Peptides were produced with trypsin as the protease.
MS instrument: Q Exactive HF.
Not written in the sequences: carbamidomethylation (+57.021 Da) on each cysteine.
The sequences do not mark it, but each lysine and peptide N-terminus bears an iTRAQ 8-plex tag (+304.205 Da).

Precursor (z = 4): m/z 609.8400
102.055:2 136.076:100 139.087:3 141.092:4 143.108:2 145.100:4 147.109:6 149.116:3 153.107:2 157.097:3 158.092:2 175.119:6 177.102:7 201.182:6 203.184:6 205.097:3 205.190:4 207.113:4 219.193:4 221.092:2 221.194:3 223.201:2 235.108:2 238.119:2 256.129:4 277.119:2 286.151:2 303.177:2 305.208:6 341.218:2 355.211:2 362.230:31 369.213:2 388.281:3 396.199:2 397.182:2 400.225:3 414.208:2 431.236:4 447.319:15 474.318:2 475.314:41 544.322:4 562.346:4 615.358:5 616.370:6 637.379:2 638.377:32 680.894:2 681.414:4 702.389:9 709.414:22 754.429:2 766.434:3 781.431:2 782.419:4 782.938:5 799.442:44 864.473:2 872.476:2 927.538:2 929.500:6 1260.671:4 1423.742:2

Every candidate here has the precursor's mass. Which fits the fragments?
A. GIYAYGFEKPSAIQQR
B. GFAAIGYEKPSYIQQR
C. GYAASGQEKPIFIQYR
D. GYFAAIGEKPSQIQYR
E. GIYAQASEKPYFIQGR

Answer A: GIYAYGFEKPSAIQQR. Matches (b and y ions) = 19 for A, 5 for B, 3 for C, 3 for D and 6 for E.

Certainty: 99%
Interpreted peaks:
102.055,Imm-E
136.076,Imm-Y
158.092,y1-NH3
175.119,y1
177.102,internal GF-CO
205.097,internal GF
207.113,internal YA-CO
221.092,internal YG
235.108,internal YA
238.119,internal PSA-H2O
256.129,internal PSA
277.119,internal FE
286.151,y2-NH3
303.177,y2
362.230,b1
369.213,internal PSAI
400.225,y7(2+)
414.208,y3-NH3
431.236,y3
447.319,a2
475.314,b2
544.322,y4
562.346,internal EK
615.358,y5
616.370,y8(2+)
638.377,b3
680.894,y9(2+)
702.389,y6
709.414,b4
754.429,y10(2+)
766.434,internal GFEK
781.431,y7-H2O
782.419,y7-NH3
782.938,y11(2+)
799.442,y7
864.473,y12(2+)
872.476,b5
929.500,b6